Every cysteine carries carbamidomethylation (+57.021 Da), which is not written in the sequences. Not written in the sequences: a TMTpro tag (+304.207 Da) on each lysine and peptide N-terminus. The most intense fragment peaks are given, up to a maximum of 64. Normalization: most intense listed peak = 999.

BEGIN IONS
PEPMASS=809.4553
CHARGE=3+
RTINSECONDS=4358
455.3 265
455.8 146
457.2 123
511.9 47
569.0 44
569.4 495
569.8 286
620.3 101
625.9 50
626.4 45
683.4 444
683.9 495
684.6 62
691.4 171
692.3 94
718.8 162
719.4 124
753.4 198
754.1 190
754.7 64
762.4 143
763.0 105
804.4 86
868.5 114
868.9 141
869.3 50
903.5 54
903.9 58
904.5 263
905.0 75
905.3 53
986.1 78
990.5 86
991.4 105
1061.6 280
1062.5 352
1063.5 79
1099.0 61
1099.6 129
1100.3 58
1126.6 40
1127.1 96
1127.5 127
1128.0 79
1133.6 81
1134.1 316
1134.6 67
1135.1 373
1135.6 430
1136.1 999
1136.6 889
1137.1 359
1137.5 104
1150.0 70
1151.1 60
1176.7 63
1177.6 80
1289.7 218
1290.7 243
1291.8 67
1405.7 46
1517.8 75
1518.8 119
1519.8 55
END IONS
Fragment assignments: y4 457.2 | y5 620.3 | y6 691.4 | y7 804.4 | y8 903.5 | y9 990.5 | y10 1061.6 | y11 1176.7 | y12 1289.7 | y14 1517.8 | b3++ 455.3 | b4++ 511.9 | b5++ 569.4 | b6++ 625.9 | b7++ 683.4 | b8++ 718.8 | b9++ 762.4 | b11++ 868.9 | b12++ 904.5 | b15++ 1062.5 | b16++ 1127.1 | b9-H2O++ 753.4 | y6 isotope 692.3
Proposed peptides:
  GKDIDLDASVIAYGPQR, secure, 99%
Chemical formula: C95[13C]14H178N24[15N]4O33; Monoisotopic mass: 2425.3462 Da; Share of listed intensity explained: 36%; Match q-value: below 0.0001; Observed mass: 2425.344 Da

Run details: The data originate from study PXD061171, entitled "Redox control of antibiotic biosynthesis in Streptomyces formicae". The sample under study is from Streptomyces formicae. Sample details: material: whole-cell biomass; medium: SFM agar; time: 5 days growth. Cleavage enzyme: trypsin. These are CID spectra acquired on Orbitrap Eclipse. Expect fragment mass errors of up to 0.5 m/z.